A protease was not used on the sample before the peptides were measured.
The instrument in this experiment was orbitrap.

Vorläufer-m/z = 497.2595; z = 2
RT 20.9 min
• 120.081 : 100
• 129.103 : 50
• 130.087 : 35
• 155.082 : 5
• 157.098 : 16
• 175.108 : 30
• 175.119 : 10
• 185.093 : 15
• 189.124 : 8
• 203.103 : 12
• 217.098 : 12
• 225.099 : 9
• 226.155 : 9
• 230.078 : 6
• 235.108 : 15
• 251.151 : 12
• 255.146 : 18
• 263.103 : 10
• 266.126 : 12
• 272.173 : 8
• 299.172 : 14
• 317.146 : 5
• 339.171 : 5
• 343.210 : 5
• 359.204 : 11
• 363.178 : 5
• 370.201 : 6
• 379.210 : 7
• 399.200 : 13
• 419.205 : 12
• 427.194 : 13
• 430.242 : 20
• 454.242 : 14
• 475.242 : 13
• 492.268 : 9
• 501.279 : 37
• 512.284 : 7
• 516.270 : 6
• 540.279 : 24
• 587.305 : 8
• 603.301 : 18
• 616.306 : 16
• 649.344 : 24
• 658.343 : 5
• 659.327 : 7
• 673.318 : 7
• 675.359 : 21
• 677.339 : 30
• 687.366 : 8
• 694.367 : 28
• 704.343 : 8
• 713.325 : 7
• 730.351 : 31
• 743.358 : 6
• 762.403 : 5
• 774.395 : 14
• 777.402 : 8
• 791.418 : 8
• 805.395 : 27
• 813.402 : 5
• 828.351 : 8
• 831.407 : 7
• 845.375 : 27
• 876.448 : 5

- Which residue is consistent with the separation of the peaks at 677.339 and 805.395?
  The gap equals 128.056 and corresponds to glutamine (Q), which has a residue mass of 128.059.

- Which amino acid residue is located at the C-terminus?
  V, that is, valine.

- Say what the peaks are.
  189.124 = y_2, 454.242 = y_4, 791.418 = y_7, 203.103 = b_2, 427.194 = b_4, 540.279 = b_5, 677.339 = b_6, 339.171 = b_6(2+), 805.395 = b_7, 299.172 = y_3-18, 774.395 = y_7-17, 185.093 = b_2-18, 659.327 = b_6-18, 175.108 = a_2, 399.200 = a_4, 512.284 = a_5, 649.344 = a_6, 777.402 = a_7, 379.210 = int(LHQ), 475.242 = int(SHLH), 516.270 = int(HLHQ)

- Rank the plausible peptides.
  TTSHLHQAV (99%)
Looks chimeric with: FDNDAASPR/2 at m/z 496.72, with 175.119 = y_1, 263.103 = b_2, 272.173 = y_2, 359.204 = y_3, 430.242 = y_4, 501.279 = y_5, 616.306 = y_6, 730.351 = y_7, 845.375 = y_8